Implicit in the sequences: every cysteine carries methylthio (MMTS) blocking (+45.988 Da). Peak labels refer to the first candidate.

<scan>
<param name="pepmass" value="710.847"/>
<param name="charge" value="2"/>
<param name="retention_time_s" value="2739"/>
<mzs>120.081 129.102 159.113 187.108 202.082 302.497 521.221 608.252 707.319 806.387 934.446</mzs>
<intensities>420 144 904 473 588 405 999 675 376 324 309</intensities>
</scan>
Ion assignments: {"521.221": "y4", "608.252": "y5 +S", "707.319": "y6 +V", "806.387": "y7 +V", "934.446": "y8 +Q", "187.108": "b2 +SV", "129.102": "y1-H2O", "159.113": "a2", "202.082": "int SN"}
Best hit: SVSNVQVVSPCQK
Confidence in the match: high
Also possible: none in contention
Mods: only the fixed ones
Chemical formula: C58H101N17O20S2
Calculated mass: 1419.6850 Da
Bond coverage: 6 of 12
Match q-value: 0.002
Protein: Phosphoethanolamine N-methyltransferase 2 (pmt-2, Q22993)
Protein positions: 22-34
Protein's organism: Caenorhabditis elegans
Observed mass: 1419.679 Da

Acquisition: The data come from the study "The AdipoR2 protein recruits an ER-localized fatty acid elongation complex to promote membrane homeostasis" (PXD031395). The study covers Caenorhabditis elegans and Homo sapiens. Experimental condition: material: whole worms; extract: anti-HA immunoprecipitate; method: Q Exactive HF, HCD. The protease here was trypsin. Fragmentation used: HCD.